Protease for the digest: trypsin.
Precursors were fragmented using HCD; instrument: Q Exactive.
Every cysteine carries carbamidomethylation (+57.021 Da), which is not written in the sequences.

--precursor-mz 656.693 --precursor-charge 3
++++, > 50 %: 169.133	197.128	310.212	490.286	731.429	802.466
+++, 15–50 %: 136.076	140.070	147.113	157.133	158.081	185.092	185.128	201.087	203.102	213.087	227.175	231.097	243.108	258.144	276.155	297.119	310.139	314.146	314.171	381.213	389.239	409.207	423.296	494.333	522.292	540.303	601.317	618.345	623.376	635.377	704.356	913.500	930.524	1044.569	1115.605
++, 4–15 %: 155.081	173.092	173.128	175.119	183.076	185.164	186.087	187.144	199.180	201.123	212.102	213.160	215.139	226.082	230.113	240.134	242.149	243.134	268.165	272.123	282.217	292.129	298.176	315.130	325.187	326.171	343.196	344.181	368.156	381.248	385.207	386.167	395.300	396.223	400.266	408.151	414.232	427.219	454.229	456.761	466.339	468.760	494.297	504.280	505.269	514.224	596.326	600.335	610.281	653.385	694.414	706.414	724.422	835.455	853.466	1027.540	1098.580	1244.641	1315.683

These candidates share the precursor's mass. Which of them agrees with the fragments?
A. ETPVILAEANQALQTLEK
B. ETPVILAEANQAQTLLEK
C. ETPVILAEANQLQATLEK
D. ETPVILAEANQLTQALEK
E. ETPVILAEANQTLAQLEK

A fits best. b and y ion matches: 18 for A, 16 for B, 16 for C, 15 for D and 15 for E.

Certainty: 0.99
Identified fragments:
m/z 147.11: y1
m/z 157.13: internal-LA-CO
m/z 169.13: internal-PV-CO
m/z 173.09: internal-AE-CO
m/z 183.08: internal-AE-H2O
m/z 185.13: internal-LA
m/z 185.16: internal-VI-CO
m/z 186.09: internal-AN
m/z 187.14: internal-TL-CO
m/z 197.13: internal-PV
m/z 199.18: internal-IL-CO
m/z 201.09: internal-AE
m/z 203.10: a2
m/z 212.10: internal-QT-H2O
m/z 213.09: b2-H2O
m/z 213.16: internal-VI
m/z 215.14: internal-TL
m/z 227.18: internal-IL
m/z 230.11: internal-QT
m/z 231.10: b2
m/z 242.15: internal-LQ
m/z 243.11: internal-NQ
m/z 243.13: internal-LE
m/z 258.14: y2-H2O
m/z 272.12: internal-AEA
m/z 276.16: y2
m/z 297.12: internal-EAN-H2O
m/z 298.18: internal-TPV
m/z 310.14: b3-H2O
m/z 310.21: internal-PVI
m/z 314.15: internal-ANQ
m/z 314.17: internal-LAE
m/z 315.13: internal-EAN
m/z 325.19: internal-LQT-H2O
m/z 326.17: internal-TLE-H2O
m/z 343.20: internal-LQT
m/z 344.18: internal-TLE
m/z 385.21: internal-LAEA
m/z 386.17: internal-AEAN
m/z 389.24: y3
m/z 409.21: b4-H2O
m/z 414.23: internal-ALQT
m/z 423.30: internal-PVIL
m/z 427.22: b4
m/z 456.76: y8-H2O²⁺
m/z 490.29: y4
m/z 494.33: internal-PVILA
m/z 522.29: b5-H2O
m/z 540.30: b5
m/z 600.34: y5-H2O
m/z 601.32: y5-NH3
m/z 618.35: y5
m/z 623.38: internal-PVILAE
m/z 635.38: b6-H2O
m/z 653.39: b6
m/z 706.41: b7-H2O
m/z 724.42: b7
m/z 731.43: y6
m/z 802.47: y7
m/z 835.46: b8-H2O
m/z 853.47: b8
m/z 913.50: y8-NH3
m/z 930.52: y8
m/z 1027.54: y9-NH3
m/z 1044.57: y9
m/z 1098.58: y10-NH3
m/z 1115.61: y10
m/z 1244.64: y11
m/z 1315.68: y12